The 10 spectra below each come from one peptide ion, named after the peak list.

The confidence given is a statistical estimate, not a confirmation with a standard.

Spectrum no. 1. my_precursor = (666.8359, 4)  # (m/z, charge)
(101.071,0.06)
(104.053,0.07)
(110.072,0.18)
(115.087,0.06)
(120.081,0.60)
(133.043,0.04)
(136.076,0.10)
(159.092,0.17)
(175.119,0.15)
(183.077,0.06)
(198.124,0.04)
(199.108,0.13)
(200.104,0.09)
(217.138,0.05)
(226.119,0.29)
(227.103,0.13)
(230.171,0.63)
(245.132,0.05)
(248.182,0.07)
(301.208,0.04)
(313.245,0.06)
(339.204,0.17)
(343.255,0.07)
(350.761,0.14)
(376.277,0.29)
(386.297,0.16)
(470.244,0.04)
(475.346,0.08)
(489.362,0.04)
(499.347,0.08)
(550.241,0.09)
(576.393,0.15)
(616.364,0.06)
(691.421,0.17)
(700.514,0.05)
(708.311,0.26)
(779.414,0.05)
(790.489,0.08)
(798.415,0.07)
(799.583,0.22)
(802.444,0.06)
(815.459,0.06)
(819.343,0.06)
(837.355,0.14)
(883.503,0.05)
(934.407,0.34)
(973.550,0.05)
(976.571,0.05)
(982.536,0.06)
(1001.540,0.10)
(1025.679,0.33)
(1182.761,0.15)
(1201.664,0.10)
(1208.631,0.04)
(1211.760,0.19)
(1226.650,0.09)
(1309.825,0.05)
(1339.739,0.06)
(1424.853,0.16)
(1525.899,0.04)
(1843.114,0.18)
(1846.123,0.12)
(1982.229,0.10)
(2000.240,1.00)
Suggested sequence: AQSNGK[TMT6plex]WPQIMIFPEGTC[Carbamidomethyl]TNR
Estimated confidence: 99%
Other possibilities: nothing close
Assignments:
101.071 imm Q
104.053 imm M
120.081 imm F
133.043 imm C(cam)
159.092 imm W
175.119 y1
183.077 b2-NH3
200.104 b2
230.171 cleaved tag
339.204 PQI internal
470.244 PQIM internal
550.241 y4
616.364 SNGK[TMT6plex] internal
708.311 y6
815.459 b6
819.343 y7-H2O
837.355 y7
934.407 y8
973.550 a7
1001.540 b7
1208.631 b9-H2O
1226.650 b9
1339.739 b10

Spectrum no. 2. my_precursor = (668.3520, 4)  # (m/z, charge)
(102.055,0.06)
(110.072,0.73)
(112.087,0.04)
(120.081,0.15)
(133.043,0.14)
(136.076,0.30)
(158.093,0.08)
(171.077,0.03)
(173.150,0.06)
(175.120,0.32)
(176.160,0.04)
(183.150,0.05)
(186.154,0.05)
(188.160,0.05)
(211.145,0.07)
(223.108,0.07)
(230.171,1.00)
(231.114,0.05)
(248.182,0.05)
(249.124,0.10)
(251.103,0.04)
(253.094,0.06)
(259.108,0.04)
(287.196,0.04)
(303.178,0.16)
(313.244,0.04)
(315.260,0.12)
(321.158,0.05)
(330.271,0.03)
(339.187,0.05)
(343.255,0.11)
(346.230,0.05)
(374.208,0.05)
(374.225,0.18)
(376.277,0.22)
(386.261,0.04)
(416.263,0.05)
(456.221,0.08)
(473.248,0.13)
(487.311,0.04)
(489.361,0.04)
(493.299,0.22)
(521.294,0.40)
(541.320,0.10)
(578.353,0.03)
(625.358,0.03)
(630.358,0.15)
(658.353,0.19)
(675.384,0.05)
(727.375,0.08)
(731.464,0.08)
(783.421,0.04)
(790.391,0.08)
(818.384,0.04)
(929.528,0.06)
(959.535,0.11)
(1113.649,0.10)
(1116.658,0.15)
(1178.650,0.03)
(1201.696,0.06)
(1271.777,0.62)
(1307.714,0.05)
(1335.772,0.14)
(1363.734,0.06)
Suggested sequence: [TMT6plex]-GSFHC[Carbamidomethyl]TNTGYK[TMT6plex]PLYIPSNR
Estimated confidence: 90%
Other possibilities: nothing close
Assignments:
110.072 imm H
112.087 imm R-NH3
120.081 imm F
133.043 imm C(cam)
136.076 imm Y
158.093 y1-NH3
175.120 y1
230.171 cleaved tag
287.196 b1
346.230 a2
374.208 PLY internal
374.225 b2
456.221 y4-NH3
473.248 y4
493.299 a3
521.294 b3
578.353 GYK[TMT6plex] internal
630.358 a4
658.353 b4
731.464 YK[TMT6plex]PL internal
790.391 a5
818.384 b5
959.535 y8

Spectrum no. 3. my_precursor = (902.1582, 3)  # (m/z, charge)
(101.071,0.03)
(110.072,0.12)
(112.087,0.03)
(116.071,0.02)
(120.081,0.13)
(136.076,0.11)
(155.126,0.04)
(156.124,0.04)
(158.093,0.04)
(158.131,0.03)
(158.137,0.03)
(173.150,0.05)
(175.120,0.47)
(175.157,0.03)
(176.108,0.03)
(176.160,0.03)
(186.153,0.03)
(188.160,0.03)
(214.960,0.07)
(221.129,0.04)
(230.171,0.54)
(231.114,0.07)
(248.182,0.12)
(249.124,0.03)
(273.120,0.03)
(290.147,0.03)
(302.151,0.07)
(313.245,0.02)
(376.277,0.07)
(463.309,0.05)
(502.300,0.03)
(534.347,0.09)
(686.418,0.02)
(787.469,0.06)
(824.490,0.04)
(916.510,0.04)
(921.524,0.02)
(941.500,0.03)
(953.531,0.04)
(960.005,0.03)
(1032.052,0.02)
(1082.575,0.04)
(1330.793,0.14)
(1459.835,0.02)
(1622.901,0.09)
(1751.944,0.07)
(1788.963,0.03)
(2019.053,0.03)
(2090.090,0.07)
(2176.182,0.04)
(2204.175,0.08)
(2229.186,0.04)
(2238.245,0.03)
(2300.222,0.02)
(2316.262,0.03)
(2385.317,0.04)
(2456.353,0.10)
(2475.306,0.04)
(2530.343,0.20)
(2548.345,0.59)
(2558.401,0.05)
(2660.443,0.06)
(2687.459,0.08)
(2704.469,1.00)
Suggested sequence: FTAFK[TMT6plex]EEYEGK[TMT6plex]ETALLVDR
Estimated confidence: 99%
Other possibilities: nothing close
Assignments:
112.087 imm R-NH3
120.081 imm F
136.076 imm Y
158.093 y1-NH3
175.120 y1
221.129 a2
230.171 cleaved tag
231.114 b2-H2O
249.124 b2
273.120 y2-NH3
290.147 y2
302.151 b3-H2O
502.300 y4
686.418 y6
787.469 y7
824.490 b5
916.510 y8
953.531 b6
1082.575 b7
1330.793 y10
1459.835 y11
1622.901 y12
1751.944 y13
1788.963 b11
2019.053 b13
2090.090 b14
2238.245 y15
2316.262 b16
2385.317 y16
2456.353 y17
2530.343 b18
2704.469 precursor

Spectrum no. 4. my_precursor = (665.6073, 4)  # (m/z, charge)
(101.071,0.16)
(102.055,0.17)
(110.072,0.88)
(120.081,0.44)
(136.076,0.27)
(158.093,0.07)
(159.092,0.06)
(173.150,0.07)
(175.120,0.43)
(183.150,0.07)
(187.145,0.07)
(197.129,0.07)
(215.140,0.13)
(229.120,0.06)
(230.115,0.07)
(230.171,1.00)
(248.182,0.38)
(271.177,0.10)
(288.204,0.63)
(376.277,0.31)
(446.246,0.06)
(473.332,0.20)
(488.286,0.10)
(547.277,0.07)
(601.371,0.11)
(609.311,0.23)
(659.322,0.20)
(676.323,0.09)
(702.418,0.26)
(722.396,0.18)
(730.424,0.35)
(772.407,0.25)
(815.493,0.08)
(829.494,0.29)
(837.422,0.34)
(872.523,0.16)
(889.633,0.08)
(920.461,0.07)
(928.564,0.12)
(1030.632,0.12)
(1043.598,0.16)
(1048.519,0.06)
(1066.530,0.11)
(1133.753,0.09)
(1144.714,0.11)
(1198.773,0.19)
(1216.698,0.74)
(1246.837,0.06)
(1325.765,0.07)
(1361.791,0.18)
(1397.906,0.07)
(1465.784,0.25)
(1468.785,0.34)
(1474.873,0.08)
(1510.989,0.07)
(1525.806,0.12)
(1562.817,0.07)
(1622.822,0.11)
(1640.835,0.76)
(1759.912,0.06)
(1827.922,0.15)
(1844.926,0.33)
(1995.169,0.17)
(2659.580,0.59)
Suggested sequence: [TMT6plex]-NSLK[TMT6plex]EAN[Deamidated]HDGDFGITLAELR
Estimated confidence: 90%
Other possibilities: [TMT6plex]-N[Deamidated]SLK[TMT6plex]EANHDGDFGITLAELR 5%
Same sequence; the site is what is uncertain.
Assignments (first sequence):
102.055 imm E
110.072 imm H
120.081 imm F
158.093 y1-NH3
175.120 y1
187.145 IT-CO internal
197.129 IT-H2O internal
215.140 IT internal
230.171 cleaved tag
271.177 y2-NH3
288.204 y2
488.286 y4
601.371 y5
702.418 y6
872.523 y8
1030.632 b5
1216.698 b7
1468.785 b9
1525.806 b10
1622.822 b11-H2O
1640.835 b11
1844.926 b13

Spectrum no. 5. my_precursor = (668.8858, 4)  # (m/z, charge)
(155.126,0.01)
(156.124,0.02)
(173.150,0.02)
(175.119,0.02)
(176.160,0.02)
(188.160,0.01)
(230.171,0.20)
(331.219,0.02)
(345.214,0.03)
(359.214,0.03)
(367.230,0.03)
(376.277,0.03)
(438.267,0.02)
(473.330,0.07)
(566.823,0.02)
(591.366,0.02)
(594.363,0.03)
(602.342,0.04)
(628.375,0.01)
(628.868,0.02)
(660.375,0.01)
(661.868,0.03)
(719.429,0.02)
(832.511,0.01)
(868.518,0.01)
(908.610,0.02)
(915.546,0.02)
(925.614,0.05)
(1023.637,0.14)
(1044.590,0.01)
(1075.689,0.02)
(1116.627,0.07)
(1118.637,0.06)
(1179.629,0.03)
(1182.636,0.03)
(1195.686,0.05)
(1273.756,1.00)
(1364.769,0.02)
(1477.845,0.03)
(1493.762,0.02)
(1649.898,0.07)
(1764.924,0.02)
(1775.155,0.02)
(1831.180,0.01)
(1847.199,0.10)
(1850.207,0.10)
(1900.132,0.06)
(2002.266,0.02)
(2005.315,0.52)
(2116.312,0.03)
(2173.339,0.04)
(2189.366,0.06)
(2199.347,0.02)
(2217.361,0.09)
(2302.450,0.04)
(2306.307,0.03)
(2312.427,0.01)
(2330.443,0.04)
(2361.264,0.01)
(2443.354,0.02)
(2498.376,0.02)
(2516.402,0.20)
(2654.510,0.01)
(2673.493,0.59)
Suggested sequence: [TMT6plex]-HALK[TMT6plex]N[Deamidated]GDIC[Carbamidomethyl]ETSGK[TMT6plex]PK[TMT6plex]
Estimated confidence: 90%
Other possibilities: nothing close
Assignments:
230.171 cleaved tag
367.230 b1
376.277 y1
438.267 b2
473.330 y2
908.610 b4
1023.637 b5
1075.689 y6
1195.686 b7
1364.769 y8
1477.845 y9
1649.898 y11
1764.924 y12
2306.307 y15

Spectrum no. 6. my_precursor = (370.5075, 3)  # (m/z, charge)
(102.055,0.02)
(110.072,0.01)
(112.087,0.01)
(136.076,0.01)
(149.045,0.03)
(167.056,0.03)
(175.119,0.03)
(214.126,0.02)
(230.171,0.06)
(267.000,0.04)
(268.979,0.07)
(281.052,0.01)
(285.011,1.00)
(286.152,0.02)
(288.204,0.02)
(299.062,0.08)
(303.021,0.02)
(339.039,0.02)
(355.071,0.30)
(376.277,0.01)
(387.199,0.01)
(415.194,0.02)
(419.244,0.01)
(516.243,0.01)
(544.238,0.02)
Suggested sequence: REEEM[Oxidation]MIR
Estimated confidence: 85%
Other possibilities: REEEMM[Oxidation]IR 5%
Same sequence; the site is what is uncertain.
Assignments (first sequence):
102.055 imm E
112.087 imm R-NH3
175.119 y1
286.152 b2
288.204 y2
387.199 a3
415.194 b3
419.244 y3
516.243 a4
544.238 b4

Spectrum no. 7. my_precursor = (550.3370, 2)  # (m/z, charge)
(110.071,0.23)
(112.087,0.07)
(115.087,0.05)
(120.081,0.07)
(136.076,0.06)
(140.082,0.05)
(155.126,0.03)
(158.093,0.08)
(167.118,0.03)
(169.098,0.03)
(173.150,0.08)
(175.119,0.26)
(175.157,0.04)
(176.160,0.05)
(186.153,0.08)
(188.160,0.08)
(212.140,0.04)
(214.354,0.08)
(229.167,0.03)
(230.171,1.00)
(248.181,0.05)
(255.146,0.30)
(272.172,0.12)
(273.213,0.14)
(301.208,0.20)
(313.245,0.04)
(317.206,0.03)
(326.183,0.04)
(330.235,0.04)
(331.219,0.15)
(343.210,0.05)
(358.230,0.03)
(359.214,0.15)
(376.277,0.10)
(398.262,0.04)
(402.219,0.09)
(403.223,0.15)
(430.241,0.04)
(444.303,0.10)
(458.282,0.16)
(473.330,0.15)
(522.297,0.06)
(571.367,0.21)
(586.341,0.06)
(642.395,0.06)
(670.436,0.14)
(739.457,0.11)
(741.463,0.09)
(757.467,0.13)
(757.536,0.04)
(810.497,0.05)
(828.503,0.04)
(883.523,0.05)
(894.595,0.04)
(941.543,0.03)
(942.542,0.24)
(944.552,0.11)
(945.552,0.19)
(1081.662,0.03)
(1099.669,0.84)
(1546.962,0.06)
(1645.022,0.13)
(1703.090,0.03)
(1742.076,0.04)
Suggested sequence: [TMT6plex]-EVLVSAPR
Estimated confidence: 99%
Other possibilities: nothing close
Assignments:
112.087 imm R-NH3
158.093 y1-NH3
175.119 y1
230.171 cleaved tag
255.146 y2-NH3
272.172 y2
326.183 y3-NH3
331.219 a1
343.210 y3
359.214 b1
430.241 y4
458.282 b2
571.367 b3
642.395 y6
670.436 b4
739.457 b5-H2O
741.463 y7
757.467 b5
810.497 b6-H2O
828.503 b6
1099.669 precursor

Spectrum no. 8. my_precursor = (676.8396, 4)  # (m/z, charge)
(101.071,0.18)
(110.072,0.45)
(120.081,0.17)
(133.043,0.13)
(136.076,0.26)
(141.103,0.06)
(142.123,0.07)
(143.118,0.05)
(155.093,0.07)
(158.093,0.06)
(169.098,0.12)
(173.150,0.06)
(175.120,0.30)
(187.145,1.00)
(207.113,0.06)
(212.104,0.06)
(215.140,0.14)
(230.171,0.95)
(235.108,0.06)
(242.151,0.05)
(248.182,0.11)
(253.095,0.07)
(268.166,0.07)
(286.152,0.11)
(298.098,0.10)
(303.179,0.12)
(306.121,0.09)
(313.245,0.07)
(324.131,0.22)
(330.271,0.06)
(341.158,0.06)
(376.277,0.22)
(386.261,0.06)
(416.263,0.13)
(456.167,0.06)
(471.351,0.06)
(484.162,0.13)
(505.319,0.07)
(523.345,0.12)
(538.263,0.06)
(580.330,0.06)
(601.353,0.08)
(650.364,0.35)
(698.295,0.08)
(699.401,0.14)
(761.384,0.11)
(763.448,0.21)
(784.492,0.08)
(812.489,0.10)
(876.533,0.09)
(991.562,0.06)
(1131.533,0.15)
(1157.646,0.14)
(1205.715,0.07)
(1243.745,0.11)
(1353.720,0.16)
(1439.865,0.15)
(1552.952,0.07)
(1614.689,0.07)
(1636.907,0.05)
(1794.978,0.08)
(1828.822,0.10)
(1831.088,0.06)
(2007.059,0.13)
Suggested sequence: TIADHC[Carbamidomethyl]PDSAC[Carbamidomethyl]K[TMT6plex]QDLLAYLQR
Estimated confidence: 99%
Other possibilities: nothing close
Assignments:
101.071 imm Q
110.072 imm H
133.043 imm C(cam)
136.076 imm Y
158.093 y1-NH3
175.120 y1
187.145 a2
207.113 AY-CO internal
215.140 b2
230.171 cleaved tag
235.108 AY internal
242.151 LQ internal
253.095 DH internal
268.166 b3-H2O
286.152 y2-NH3
298.098 HC[Carbamidomethyl] internal
303.179 y2
324.131 ADH internal
416.263 y3
484.162 ADHC[Carbamidomethyl] internal
538.263 b5
601.353 K[TMT6plex]QD internal
650.364 y5
698.295 b6
761.384 C[Carbamidomethyl]K[TMT6plex]QD internal
763.448 y6
876.533 y7
991.562 y8
1636.907 y11
1794.978 y13
1828.822 b14
2007.059 y15

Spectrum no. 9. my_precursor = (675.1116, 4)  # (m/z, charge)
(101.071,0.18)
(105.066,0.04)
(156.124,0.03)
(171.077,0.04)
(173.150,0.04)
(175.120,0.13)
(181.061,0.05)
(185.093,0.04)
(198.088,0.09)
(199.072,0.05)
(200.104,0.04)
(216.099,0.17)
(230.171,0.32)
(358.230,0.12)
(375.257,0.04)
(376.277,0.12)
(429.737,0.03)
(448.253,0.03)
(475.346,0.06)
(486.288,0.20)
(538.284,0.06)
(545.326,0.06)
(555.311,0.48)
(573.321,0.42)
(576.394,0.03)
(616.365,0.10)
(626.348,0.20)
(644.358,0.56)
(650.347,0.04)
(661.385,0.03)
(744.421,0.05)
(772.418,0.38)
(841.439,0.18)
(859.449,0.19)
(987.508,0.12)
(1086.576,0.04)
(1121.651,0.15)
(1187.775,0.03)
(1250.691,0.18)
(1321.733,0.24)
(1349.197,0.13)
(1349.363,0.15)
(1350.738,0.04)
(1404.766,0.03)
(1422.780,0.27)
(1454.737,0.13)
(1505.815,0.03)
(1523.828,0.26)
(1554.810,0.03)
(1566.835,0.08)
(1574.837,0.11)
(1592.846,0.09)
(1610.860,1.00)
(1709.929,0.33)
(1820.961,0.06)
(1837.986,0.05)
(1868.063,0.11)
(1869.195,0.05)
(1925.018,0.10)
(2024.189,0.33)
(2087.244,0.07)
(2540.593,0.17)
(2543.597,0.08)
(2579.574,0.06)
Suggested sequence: [TMT6plex]-QQSAQSQVSTTAENK[TMT6plex]TTTTAR as its M+1 isotope
Estimated confidence: 99%
Other possibilities: nothing close
Assignments:
101.071 imm Q
175.120 y1
198.088 QS-H2O internal
200.104 AQ internal
216.099 QS internal
230.171 cleaved tag
358.230 b1
448.253 y4
486.288 b2
545.326 a3
555.311 b3-H2O
573.321 b3
616.365 a4
626.348 b4-H2O
644.358 b4
650.347 y6
744.421 a5
772.418 b5
841.439 b6-H2O
859.449 b6
987.508 b7
1086.576 b8
1121.651 y8
1250.691 y9
1321.733 y10
1404.766 y11-H2O
1422.780 y11
1505.815 y12-H2O
1523.828 y12
1592.846 y13-H2O
1610.860 y13
1709.929 y14
1820.961 y15-NH3
1837.986 y15
1925.018 y16

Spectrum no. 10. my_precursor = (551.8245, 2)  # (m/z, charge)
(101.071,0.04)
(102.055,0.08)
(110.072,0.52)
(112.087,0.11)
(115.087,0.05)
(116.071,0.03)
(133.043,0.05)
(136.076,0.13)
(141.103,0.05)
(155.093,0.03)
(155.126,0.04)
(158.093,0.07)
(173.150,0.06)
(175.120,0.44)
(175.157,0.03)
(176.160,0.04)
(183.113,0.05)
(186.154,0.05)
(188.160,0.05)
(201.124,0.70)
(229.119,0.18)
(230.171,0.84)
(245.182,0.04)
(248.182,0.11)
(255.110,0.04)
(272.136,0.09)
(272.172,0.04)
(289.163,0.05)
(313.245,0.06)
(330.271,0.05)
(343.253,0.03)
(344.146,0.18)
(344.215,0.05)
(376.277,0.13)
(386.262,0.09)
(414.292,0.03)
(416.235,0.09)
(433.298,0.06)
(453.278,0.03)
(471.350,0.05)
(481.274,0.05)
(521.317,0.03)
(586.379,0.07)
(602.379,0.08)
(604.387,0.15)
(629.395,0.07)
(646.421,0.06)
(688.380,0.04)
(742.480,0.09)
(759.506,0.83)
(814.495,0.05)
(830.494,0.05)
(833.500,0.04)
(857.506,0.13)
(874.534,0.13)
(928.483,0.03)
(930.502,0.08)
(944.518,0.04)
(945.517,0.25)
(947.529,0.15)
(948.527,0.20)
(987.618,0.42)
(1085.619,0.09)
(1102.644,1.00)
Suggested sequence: DIDLK[TMT6plex]NR
Estimated confidence: 99%
Other possibilities: nothing close
Assignments:
112.087 imm R-NH3
158.093 y1-NH3
175.120 y1
201.124 a2
229.119 b2
230.171 cleaved tag
272.136 y2-NH3
289.163 y2
344.146 b3
586.379 DLK[TMT6plex] internal
629.395 y3-NH3
646.421 y3
742.480 y4-NH3
759.506 y4
814.495 b5
857.506 y5-NH3
874.534 y5
987.618 y6
1102.644 precursor

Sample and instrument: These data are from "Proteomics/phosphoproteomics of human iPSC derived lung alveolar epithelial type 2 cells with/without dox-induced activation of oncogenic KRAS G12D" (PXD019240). Species of origin: Homo sapiens. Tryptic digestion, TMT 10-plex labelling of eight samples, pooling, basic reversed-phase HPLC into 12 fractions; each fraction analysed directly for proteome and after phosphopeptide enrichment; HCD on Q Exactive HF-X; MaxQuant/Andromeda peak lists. Proteins were cut into peptides with trypsin. Acquired on Q Exactive HF-X. Processing: isotope clusters collapsed and converted to charge 1; other peaks left as measured.